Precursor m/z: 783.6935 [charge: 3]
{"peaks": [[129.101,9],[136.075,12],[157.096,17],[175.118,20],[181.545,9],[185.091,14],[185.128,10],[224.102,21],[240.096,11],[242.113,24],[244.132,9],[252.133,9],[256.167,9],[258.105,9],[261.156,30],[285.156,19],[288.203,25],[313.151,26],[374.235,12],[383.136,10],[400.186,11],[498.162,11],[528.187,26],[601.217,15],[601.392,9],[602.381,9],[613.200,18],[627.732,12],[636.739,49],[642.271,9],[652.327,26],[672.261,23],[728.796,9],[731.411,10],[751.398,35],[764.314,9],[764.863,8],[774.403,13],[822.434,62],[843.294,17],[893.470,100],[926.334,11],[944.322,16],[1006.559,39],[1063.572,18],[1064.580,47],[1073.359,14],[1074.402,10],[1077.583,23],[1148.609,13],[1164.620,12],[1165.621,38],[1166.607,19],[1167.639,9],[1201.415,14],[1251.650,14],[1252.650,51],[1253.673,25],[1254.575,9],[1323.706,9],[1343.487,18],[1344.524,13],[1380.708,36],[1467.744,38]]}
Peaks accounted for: y2 +NK = 261.156, y3 +I = 374.235, y5 +DY = 652.327, y6 +V = 751.398, y7 +A = 822.434, y8 +A = 893.470, y9 +L = 1006.559, y10 +A = 1077.583, y11 +A = 1148.609, b8 = 843.294, b9 +T = 944.322, b10 +E = 1073.359, b11 +Q = 1201.415, b13 +AA = 1343.487, y1-H2O = 129.101, y2-NH3 = 244.132, b4-H2O = 383.136, b5-H2O = 498.162, b6-H2O = 613.200, b9-H2O = 926.334, int(PDTEQA) = 642.271, imm. Y = 136.075
Proposed peptide: EPACDDPDTEQAALAAVDYINK
How sure: high
Other contenders: none in contention
Formula: C99H153N25O39S; Calculated monoisotopic mass: 2348.0478 Da; Mass error: +4.6 ppm; Source protein: Alpha-2-HS-glycoprotein (AHSG, P12763); Measured neutral mass: 2348.059 Da; Order not shown by the fragments: E1-D8, D18-Y19, N21-K22

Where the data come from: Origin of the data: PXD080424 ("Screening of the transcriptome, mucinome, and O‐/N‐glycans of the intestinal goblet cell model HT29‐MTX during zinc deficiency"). The sample analysed here came from Homo sapiens. The digest was prepared with trypsin. Mass spectrometer: Orbitrap Eclipse. Fragmentation method: HCD.